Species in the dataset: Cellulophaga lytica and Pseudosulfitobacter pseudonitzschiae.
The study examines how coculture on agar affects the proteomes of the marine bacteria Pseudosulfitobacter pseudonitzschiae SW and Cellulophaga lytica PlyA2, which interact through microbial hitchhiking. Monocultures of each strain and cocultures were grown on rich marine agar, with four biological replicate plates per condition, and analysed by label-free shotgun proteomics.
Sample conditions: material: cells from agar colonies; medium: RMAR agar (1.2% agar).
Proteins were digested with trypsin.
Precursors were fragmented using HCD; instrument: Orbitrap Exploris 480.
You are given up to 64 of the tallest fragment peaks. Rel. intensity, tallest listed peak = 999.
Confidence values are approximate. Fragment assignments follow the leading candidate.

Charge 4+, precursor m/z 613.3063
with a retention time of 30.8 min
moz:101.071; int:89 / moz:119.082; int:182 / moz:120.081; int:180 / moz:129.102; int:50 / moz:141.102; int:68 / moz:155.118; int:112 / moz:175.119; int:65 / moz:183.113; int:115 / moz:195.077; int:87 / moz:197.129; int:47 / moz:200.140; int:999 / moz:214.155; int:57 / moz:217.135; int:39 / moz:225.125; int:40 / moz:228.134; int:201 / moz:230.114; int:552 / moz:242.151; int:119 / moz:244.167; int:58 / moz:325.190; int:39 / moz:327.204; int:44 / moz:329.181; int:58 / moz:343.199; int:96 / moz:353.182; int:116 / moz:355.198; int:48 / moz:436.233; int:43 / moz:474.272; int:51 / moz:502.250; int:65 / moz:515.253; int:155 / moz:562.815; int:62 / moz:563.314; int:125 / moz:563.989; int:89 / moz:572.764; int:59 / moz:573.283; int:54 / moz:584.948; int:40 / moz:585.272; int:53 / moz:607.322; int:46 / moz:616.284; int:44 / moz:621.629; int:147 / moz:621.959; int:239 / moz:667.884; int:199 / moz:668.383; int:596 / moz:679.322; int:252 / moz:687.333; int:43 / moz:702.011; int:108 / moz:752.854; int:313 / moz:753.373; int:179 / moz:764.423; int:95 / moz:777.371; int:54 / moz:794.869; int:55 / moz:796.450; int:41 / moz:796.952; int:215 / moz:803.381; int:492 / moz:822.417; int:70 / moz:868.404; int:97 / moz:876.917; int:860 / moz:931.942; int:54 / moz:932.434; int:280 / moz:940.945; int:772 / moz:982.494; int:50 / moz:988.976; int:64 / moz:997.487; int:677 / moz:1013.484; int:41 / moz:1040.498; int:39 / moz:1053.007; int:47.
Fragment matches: 101.071 = imm. Q, 120.081 = imm. F, 175.119 = y1, 200.140 = a2, 214.155 = int QI-CO, 228.134 = b2, 230.114 = int TQ, 242.151 = int QI, 325.190 = int ITQ-H2O, 329.181 = b3, 343.199 = int ITQ, 436.233 = y3, 515.253 = y8 2+, 572.764 = y9 2+, 584.948 = y14 3+, 679.322 = y11 2+, 687.333 = y5, 752.854 = y12 2+, 794.869 = y13-NH3 2+, 803.381 = y13 2+, 868.404 = y14-NH3 2+, 876.917 = y14 2+, 931.942 = y15-H2O 2+, 932.434 = y15-NH3 2+, 940.945 = y15 2+, 988.976 = y16-NH3 2+, 997.487 = y16 2+, 1053.007 = y17-NH3 2+
Candidate: NITQIQFTFNVDRGENHFNR
Estimated confidence: 99%
Alternatives: none close
Mods: none; Molecular formula: C107H160N34O33; Calculated mass: 2449.1887 Da; Error: +3.0 ppm; Bonds covered: 13 of 19; Protein match: Selenophosphate synthetase (Celly_0596, F0RAN8); Protein positions: 56-75; Observed mass: 2449.196 Da